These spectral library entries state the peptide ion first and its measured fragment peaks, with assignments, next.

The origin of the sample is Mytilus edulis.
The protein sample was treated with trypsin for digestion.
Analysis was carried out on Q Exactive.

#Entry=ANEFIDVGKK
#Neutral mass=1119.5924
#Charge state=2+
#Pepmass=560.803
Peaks
84.045  18 (imm. E-H2O)
84.081  38 (imm. K-NH3)
86.097  100 (imm. L/I)
87.055  7 (imm. N)
101.071  9
102.055  15 (imm. E)
110.071  16
117.102  8
120.080  34 (imm. F)
127.086  2
129.102  52 (y1-H2O)
130.050  4
130.086  16 (y1-NH3)
131.118  5
133.043  2
136.075  26
141.065  12
141.102  5
147.112  24 (y1)
148.060  5
155.117  2
158.092  7 (a2)
159.092  4
159.112  5
167.080  2
167.093  2
169.060  21 (b2-NH3)
171.076  6
171.113  2
173.128  7
175.118  14
185.164  6
186.087  31 (b2)
186.123  15
187.107  5
187.144  4
189.086  5
197.128  3
199.071  2
199.180  9
201.123  8
211.107  4
213.159  2
214.085  12
215.139  4
216.096  5
217.081  13
228.134  9
229.118  7
231.113  4
244.092  8
244.165  7
246.180  4
248.159  3
249.121  4
251.150  2
258.144  6
260.197  2
270.107  4
275.207  7 (y2)
285.191  4 (internal VGK)
295.110  2
298.103  11 (b3-NH3)
315.129  11 (b3)
330.165  6
332.228  15 (y3)
364.233  2
376.185  7 (internal FID)
391.161  2 (internal NEF)
399.163  8
400.268  4
417.174  13
431.243  2
431.296  21 (y4)
462.206  2
497.284  4
498.285  4
511.268  5
528.315  3 (y5-H2O)
546.323  20 (y5)
647.369  5
659.405  25 (y6)
678.357  21
700.301  5
708.314  2
723.337  3
724.343  5
757.368  4
762.391  6
791.442  12
806.477  24 (y7)
814.437  4
824.389  6
825.395  11
860.378  2
878.430  5
893.449  9
894.417  5
902.462  4
935.522  12 (y8)
Estimated confidence: 0.99

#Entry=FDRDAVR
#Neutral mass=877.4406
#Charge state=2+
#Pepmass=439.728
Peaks
70.062  2
70.066  41
72.081  32 (imm. V)
74.060  8
75.961  2
84.081  12
86.097  16
103.055  2
103.157  2
110.071  51
112.087  12 (imm. R-NH3)
113.071  2
115.087  8
116.071  11
119.725  2
119.743  2
120.081  100 (imm. F)
127.087  2
129.102  12
130.086  2
130.098  2
136.076  2
143.118  2 (internal AV-CO)
147.112  6
157.108  2 (y1-H2O)
158.092  15 (y1-NH3)
169.133  4
171.113  2 (internal AV)
175.104  3
175.119  55 (y1)
185.091  2
197.128  2
217.096  3
221.128  2
235.115  3
247.822  2
248.160  4
255.107  2
257.160  2 (y2-NH3)
263.100  2 (b2)
274.187  3 (y2)
280.165  3
286.150  3
289.140  2
300.165  4 (y5-NH3^2)
308.680  46 (y5^2)
315.398  2
316.176  7
334.186  2
338.674  3
343.170  2 (internal RDA)
345.223  27 (y3)
357.678  2 (y6-NH3^2)
366.191  6 (y6^2)
400.214  2
402.179  2 (b3-NH3)
410.211  2
414.246  2
419.201  2 (b3)
431.212  11 (parent-NH3^2)
437.709  2
442.234  2 (y4-H2O)
443.228  2 (y4-NH3)
460.252  16 (y4)
462.242  6
534.229  15 (b4)
545.333  17
552.356  2
577.271  9 (a5)
599.325  9 (y5-NH3)
605.266  20 (b5)
613.347  2
676.341  15 (a6)
704.323  11 (b6)
705.342  3
714.352  29 (y6-NH3)
722.347  2
742.458  3
Estimated confidence: 0.99